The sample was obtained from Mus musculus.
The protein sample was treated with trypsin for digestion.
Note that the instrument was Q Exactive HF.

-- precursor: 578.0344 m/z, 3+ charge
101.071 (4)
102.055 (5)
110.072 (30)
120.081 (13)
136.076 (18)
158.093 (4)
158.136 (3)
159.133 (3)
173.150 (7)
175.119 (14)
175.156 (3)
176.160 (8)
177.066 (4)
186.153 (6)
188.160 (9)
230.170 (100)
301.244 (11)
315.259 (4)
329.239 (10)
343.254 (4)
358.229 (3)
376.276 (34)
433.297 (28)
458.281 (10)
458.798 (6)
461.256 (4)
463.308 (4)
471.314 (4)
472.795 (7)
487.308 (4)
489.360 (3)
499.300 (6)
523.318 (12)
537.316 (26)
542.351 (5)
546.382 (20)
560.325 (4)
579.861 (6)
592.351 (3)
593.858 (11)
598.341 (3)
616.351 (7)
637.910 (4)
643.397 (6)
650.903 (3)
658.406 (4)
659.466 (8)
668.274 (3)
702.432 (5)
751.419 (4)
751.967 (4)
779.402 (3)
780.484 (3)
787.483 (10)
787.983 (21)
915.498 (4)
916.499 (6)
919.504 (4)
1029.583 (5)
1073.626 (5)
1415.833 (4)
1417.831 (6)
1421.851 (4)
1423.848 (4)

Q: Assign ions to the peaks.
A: 376.276 y1 +K[TMT6plex], 433.297 y2 +G, 546.382 y3 +I, 659.466 y4 +I, 637.910 y7^2+ +K[TMT6plex]EE, 702.432 y8^2+ +E, 329.239 b1 +[TMT6plex]-V, 458.281 b2 +E, 472.795 b4^2+ +K[TMT6plex]E, 1073.626 b5 +E, 537.316 b5^2+, 593.858 b6^2+ +I, 301.244 a1, 598.341 internal EK[TMT6plex]E-H2O, 616.351 internal EK[TMT6plex]E, 102.055 immonium E, 230.170 tag ion

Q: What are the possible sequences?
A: [TMT6plex]-VEK[TMT6plex]EEIIGK[TMT6plex]
Confidence: secure, 99%